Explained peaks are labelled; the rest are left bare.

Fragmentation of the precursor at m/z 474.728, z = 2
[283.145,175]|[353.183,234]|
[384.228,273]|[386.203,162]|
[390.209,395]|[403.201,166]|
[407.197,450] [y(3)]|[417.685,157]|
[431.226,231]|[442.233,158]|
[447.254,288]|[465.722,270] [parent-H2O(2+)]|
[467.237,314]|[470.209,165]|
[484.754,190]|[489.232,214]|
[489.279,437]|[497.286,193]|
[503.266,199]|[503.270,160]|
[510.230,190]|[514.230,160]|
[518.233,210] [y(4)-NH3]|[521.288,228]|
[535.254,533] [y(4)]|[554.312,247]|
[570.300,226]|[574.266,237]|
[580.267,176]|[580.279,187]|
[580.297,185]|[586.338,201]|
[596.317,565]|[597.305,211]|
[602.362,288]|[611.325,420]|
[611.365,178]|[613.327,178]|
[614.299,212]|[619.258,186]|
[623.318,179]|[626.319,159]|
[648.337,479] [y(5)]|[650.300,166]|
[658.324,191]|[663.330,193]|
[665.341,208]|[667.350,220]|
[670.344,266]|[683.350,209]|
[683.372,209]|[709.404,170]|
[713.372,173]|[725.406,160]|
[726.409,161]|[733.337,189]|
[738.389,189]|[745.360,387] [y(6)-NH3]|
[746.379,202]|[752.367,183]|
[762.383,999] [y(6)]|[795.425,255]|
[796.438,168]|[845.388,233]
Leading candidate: DANLQMEK
Certainty: near certain, 99%
Alternative assignments: n/a
Molecular formula: C38H65N11O15S | Bonds covered: 4 of 7 | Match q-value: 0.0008 | Order taken from the database: D1-A2, M6-K8

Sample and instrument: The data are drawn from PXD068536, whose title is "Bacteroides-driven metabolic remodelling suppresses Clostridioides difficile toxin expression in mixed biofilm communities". Species of origin: Phocaeicola dorei CL02T00C15. The study asks how Bacteroides species change Clostridioides difficile toxin expression in mixed biofilms. Proteomics compares Phocaeicola (Bacteroides) dorei biofilms grown alone with biofilms co-cultured with C. difficile, three biological replicates each. Sample conditions: strain: CL02T00C15; medium: SAB+ broth. Protein digestion was performed with trypsin. Measured on timsTOF Pro.